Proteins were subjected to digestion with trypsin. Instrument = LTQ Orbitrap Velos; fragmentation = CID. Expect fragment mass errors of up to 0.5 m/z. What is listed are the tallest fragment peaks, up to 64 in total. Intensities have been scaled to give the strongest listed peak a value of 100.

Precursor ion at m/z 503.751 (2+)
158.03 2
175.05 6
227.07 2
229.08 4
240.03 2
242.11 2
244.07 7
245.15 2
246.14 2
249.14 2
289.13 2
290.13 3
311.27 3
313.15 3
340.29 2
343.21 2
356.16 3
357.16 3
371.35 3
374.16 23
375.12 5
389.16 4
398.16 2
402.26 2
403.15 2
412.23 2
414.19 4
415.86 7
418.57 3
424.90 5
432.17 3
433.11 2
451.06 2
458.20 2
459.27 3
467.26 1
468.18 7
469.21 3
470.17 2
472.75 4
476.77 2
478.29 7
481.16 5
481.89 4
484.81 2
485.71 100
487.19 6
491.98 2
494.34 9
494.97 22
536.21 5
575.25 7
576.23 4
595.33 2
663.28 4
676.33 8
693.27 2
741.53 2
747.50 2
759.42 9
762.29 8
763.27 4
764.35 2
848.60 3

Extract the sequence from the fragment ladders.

Precursor (2+) at m/z 503.751: neutral mass 1005.487 Da.

Reading from the C-terminal end, the y series starts at water plus a proton (19.018):
y1 175.05: +156.03 = R
y2 290.13: +115.08 = D
y3 389.16: +99.03 = V
y4 575.25: +186.09 = W
y5 676.33: +101.08 = T
y6 747.50: +71.17 = A
From the final y ion to the full peptide (MH+): 258.99 = a gap that fits C(+57.02) + V, or K/Q + M (order open)

What the steps support is (258.99 Da)ATWVDR; they leave the rest open.

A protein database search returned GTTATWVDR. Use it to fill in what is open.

Gap 258.99 -> GTT (259.117)
Calculated mass 1005.488 Da; observed 1005.487 Da.

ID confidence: 0.99
Annotation:
mz,ion
175.05,y1+
290.13,y2+
389.16,y3+
575.25,y4+
676.33,y5+
747.50,y6+
374.16,y6++
432.17,b5+
158.03,y1-NH3+
313.15,b4-H2O+
414.19,b5-H2O+
494.97,parent-H2O++